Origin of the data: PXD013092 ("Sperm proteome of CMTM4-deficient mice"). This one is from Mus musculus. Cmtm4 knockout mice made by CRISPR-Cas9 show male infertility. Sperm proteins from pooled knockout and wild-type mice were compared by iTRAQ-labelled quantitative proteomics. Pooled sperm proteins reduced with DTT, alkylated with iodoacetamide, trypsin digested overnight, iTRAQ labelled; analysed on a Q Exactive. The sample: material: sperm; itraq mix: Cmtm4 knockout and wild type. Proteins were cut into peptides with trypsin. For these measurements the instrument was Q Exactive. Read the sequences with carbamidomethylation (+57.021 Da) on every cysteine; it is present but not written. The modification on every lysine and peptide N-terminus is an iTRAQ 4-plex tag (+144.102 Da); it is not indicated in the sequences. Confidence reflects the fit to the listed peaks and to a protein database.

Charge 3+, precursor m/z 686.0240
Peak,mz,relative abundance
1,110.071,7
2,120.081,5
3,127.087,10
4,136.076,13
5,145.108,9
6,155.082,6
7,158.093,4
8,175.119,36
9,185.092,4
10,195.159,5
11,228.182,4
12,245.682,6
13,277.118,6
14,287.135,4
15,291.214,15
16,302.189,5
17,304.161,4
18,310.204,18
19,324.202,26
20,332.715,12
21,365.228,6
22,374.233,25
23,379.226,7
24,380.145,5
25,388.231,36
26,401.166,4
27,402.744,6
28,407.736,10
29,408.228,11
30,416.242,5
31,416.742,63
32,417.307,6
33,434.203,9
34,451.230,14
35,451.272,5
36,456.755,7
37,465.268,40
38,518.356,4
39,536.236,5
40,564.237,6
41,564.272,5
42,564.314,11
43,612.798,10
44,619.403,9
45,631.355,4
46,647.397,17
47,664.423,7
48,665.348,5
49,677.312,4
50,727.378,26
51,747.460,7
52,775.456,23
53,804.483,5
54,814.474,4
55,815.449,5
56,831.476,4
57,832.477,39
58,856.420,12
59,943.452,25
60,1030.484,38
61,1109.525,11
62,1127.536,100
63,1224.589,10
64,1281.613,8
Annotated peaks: y1 (175.119); y2 (304.161); y3 (451.230); y4 (564.314); y5 (727.378); y6 (856.420); y7 (943.452); y8 (1030.484); y9 (1127.536); y9²⁺ (564.272); y10 (1224.589); y10²⁺ (612.798); y11 (1281.613); b1 (417.307); b2 (518.356); b3 (647.397); b3²⁺ (324.202); b4 (775.456); b4²⁺ (388.231); b5 (832.477); b5²⁺ (416.742); b6²⁺ (465.268); b10²⁺ (665.348); y1-NH3 (158.093); y2-NH3 (287.135); y3-NH3 (434.203); y9-H2O (1109.525); b4-H2O²⁺ (379.226); b5-H2O (814.474); b5-NH3 (815.449); b5-H2O²⁺ (407.736); b5-NH3²⁺ (408.228); b6-NH3²⁺ (456.755); a3 (619.403); a4 (747.460); a5 (804.483); internal GP-CO (127.087); internal GP (155.082); internal PS (185.092); internal FE (277.118); internal SEY (380.145); internal PSSE (401.166); internal PSSEYI (677.312); imm F (120.081); imm Y (136.076); cleaved tag (145.108)
Proposed peptides:
1) KTEQGPPSSEYIFER [0.99]
Elemental formula: C86[13C]6H142N22[15N]2O29
Error: -0.7 ppm
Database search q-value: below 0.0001
Protein match: Ornithine aminotransferase, mitochondrial (Oat, P29758)
Residues whose order the peaks leave open: none